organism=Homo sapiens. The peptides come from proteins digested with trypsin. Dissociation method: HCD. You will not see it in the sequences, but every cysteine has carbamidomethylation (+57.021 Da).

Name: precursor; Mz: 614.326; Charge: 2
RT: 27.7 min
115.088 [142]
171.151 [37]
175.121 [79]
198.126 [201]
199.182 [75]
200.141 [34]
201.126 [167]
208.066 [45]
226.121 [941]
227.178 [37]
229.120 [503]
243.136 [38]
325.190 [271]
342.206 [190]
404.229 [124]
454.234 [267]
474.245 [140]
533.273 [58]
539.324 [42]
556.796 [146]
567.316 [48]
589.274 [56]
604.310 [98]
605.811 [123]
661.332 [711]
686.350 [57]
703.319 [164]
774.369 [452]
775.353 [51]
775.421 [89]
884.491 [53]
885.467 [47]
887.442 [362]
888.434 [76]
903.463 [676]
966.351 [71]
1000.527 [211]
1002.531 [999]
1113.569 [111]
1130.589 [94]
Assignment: PQVEIGAETGAR, very high, 99%
PTMs: none; Chemical formula: C51H86N16O19; Monoisotopic mass: 1226.6255 Da; Source protein: Armadillo repeat-containing X-linked protein 4 (ARMCX4, Q5H9R4); Protein positions: 69-80; Precursor neutral mass: 1226.637 Da; Stretches of unproven order: T9-A11
Peak identities: 175.121 (y1), 404.229 (y4), 533.273 (y5), 604.310 (y6), 661.332 (y7), 903.463 (y9), 1002.531 (y10), 1130.589 (y11), 226.121 (b2), 325.190 (b3), 454.234 (b4), 567.316 (b5), 1113.569 (y11-NH3), 556.796 (y11-H2O++), 198.126 (a2), 539.324 (a5), 605.811 (p-NH3++), 201.126 (internal VE-CO), 229.120 (internal VE), 243.136 (internal EI), 342.206 (internal VEI)